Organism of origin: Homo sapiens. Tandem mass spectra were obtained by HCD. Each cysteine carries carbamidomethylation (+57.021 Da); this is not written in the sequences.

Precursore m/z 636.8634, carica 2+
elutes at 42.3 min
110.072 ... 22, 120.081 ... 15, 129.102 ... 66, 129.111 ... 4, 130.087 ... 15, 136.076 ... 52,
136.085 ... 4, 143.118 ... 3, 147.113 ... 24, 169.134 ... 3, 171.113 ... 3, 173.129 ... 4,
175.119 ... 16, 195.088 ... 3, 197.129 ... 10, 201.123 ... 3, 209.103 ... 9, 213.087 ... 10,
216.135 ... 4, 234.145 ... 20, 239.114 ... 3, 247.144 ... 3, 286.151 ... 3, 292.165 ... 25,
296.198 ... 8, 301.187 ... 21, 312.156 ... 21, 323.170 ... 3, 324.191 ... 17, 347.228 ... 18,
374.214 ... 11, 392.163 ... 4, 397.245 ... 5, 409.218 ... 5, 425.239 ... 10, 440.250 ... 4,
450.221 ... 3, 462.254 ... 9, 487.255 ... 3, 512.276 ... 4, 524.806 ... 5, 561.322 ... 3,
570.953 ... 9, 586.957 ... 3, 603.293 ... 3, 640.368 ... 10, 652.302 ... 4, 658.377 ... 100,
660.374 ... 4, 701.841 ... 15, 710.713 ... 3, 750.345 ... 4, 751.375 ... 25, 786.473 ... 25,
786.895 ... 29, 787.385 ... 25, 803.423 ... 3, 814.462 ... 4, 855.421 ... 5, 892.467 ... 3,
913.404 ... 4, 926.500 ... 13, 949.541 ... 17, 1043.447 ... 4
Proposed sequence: (-17.03)-QIVYKPVDLSK
Assignment confidence: 0.99
Also possible: none
Calculated mass: 1271.7125 Da | Error: -0.2 ppm | Share of listed intensity explained: 62% | Protein's organism: Homo sapiens
Fragment annotation: 129.102: y1-H2O, 130.087: y1-NH3, 136.076: imm Y, 147.113: y1, 173.129: internal-LS-CO, 197.129: a2, 201.123: internal-LS, 216.135: y2-H2O, 234.145: y2, 292.165: internal-YK, 296.198: a3, 312.156: internal-PVD, 324.191: b3, 347.228: y3, 425.239: internal-PVDL, 440.250: internal-KPVD, 462.254: y4, 487.255: b4, 512.276: internal-PVDLS, 524.806: y9^2+, 561.322: y5, 640.368: y6-H2O, 658.377: y6, 786.473: y7, 926.500: b8, 949.541: y8